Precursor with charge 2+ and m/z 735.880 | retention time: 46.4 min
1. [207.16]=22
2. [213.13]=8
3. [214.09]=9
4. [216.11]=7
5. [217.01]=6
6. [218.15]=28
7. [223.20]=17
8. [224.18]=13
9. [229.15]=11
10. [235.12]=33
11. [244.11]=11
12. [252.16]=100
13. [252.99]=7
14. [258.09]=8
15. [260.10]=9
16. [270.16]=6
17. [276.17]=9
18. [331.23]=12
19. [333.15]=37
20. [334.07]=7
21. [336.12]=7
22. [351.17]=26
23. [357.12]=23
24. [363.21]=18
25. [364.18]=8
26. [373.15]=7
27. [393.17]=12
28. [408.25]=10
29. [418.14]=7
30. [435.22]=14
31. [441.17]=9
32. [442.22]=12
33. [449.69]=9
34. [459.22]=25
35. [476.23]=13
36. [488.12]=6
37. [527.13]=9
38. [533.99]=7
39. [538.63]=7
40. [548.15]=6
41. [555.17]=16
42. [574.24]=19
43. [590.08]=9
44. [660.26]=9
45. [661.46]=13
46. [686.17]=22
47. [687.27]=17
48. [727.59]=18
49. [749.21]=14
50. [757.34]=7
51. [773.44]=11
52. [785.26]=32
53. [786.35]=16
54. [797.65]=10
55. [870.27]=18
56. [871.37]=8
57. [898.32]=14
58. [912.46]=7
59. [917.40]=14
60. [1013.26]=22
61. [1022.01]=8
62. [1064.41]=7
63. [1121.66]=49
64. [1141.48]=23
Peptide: MKIDIPMQFYGK [90%]
Modifications: none; Calculated mass: 1469.7411 Da; Bond coverage: 5 of 11; Taxon: Bacillus subtilis; Stretches of unproven order: M1-K2, M7-K12
Identified fragments:
- 773.44: y6+
- 870.27: y7+
- 260.10: b2+
- 373.15: b3+
- 488.12: b4+
- 871.37: y7+ isotope

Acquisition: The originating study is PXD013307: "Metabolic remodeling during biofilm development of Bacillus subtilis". The specimen is from Bacillus subtilis subsp. subtilis NCIB 3610 = ATCC 6051 = DSM 10. Conditions of this sample: strain: NCIB 3610; material: pellicle biofilm cells; time: 32 h. The digestion used trypsin. Note that fragmentation was by HCD. The fragment scans are low resolution (about ±0.5 m/z).